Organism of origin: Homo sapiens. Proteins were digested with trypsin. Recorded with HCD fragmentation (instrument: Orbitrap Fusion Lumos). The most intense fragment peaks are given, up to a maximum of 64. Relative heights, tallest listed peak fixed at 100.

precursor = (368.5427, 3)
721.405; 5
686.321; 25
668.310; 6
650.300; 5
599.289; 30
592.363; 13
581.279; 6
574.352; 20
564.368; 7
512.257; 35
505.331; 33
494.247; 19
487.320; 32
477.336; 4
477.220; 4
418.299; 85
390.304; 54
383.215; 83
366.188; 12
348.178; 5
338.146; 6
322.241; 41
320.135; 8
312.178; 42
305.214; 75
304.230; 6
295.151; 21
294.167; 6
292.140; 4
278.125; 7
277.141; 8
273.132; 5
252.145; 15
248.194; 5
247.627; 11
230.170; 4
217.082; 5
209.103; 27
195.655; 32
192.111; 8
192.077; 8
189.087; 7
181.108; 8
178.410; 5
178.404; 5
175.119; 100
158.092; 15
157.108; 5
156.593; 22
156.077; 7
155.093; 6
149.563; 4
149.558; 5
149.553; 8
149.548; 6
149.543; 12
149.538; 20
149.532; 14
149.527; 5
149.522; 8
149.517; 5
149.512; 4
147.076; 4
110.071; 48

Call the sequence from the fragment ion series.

Precursor: m/z 368.5427; charge: 3+; neutral mass: 1102.606 Da.

Take water plus a proton (19.018) as the start and read the y series from the C-terminus:
y1 175.119: +156.101 = R
y2 312.178: +137.059 = H
y3 383.215: +71.037 = A
y4 512.257: +129.042 = E
y5 599.289: +87.032 = S
y6 686.321: +87.032 = S
Interval from the last y ion to the full peptide (MH+): 417.29 = L/I with the terminal +304.21

b ions in order from the N-terminus, measured from a proton (1.007):
b1 418.299: +417.292 = L/I with the terminal +304.21
b2 505.331: +87.032 = S
b3 592.363: +87.032 = S
b4 721.405: +129.042 = E
Final b -> MH+ less water: 364.20 = an open gap

The matched peptide reads [TMTpro]-ISSEAHR and has a calculated mass of 1102.606 Da. The steps do not tell L from I, so the letters chosen there are not shown by the ladders.

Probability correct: 0.99
Identified fragments:
imm H: 110.071
y2(2+): 156.593
y1-H2O: 157.108
y1-NH3: 158.092
y1: 175.119
internal-AH-CO: 181.108
internal-SE-CO: 189.087
y3(2+): 192.111
internal-AH: 209.103
internal-SE: 217.082
y4-H2O(2+): 247.627
y2-H2O: 294.167
y2-NH3: 295.151
whole tag: 305.214
y2: 312.178
internal-EAH-H2O: 320.135
internal-EAH: 338.146
y3-NH3: 366.188
y3: 383.215
a1: 390.304
b1: 418.299
a2: 477.336
b2-H2O: 487.320
y4-H2O: 494.247
b2: 505.331
y4: 512.257
a3: 564.368
b3-H2O: 574.352
y5-H2O: 581.279
b3: 592.363
y5: 599.289
y6-H2O: 668.310
y6: 686.321
b4: 721.405